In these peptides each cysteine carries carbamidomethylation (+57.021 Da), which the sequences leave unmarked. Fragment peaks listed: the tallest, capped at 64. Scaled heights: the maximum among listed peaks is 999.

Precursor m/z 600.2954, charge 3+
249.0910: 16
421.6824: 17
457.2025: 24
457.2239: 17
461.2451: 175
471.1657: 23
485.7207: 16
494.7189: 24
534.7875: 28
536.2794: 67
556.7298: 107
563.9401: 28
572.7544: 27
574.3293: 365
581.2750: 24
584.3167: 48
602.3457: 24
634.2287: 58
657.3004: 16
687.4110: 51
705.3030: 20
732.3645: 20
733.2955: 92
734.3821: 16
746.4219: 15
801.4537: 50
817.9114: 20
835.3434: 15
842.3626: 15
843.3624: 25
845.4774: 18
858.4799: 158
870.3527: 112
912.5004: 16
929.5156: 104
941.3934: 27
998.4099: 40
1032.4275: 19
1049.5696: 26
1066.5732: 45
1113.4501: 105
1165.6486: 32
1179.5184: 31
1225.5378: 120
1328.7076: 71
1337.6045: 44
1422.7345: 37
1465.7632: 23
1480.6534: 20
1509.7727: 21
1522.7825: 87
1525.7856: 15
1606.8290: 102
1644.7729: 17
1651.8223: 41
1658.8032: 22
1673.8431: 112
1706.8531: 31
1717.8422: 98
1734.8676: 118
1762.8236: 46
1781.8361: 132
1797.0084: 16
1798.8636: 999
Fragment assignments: 461.2451 [y4]; 574.3293 [y5 +L]; 687.4110 [y6 +I]; 801.4537 [y7 +N]; 858.4799 [y8 +G]; 929.5156 [y9 +A]; 1066.5732 [y10 +H]; 1165.6486 [y11 +V]; 1328.7076 [y12 +Y]; 1465.7632 [y13 +H]; 1522.7825 [y14 +G]; 1651.8223 [y15 +E]; 471.1657 [b4]; 634.2287 [b5 +Y]; 733.2955 [b6 +V]; 870.3527 [b7 +H]; 941.3934 [b8 +A]; 998.4099 [b9 +G]; 556.7298 [b10^2+ +N]; 1225.5378 [b11 +I]; 912.5004 [y9-NH3]; 817.9114 [y15-NH3^2+]; 249.0910 [a2]; 705.3030 [a6]; 842.3626 [a7]; 1798.8636 [precursor]
Ranking:
1. M[+15.9949]EGHYVHAGNILGTQR	0.99
Modifications: oxidation on M1
Chemical formula: C76H119N25O24S
Calculated monoisotopic mass: 1797.8581 Da
Backbone bonds with an ion: 12 of 15
Protein: Large ribosomal subunit protein bL27m (Mrpl27, Q99N92)
Species: Mus musculus
Observed mass: 1797.864 Da

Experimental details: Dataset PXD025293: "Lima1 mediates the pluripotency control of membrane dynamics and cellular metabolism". Origin (species): Mus musculus. Sample details: treatment: proximity-dependent biotinylation of Lima1 interactors; extract: anti-biotin antibody enrichment of biotinylated peptides. The peptides come from proteins digested with trypsin. The instrument was timsTOF Pro. Fragment m/z values are singly charged equivalents where a charge could be assigned, and as recorded otherwise.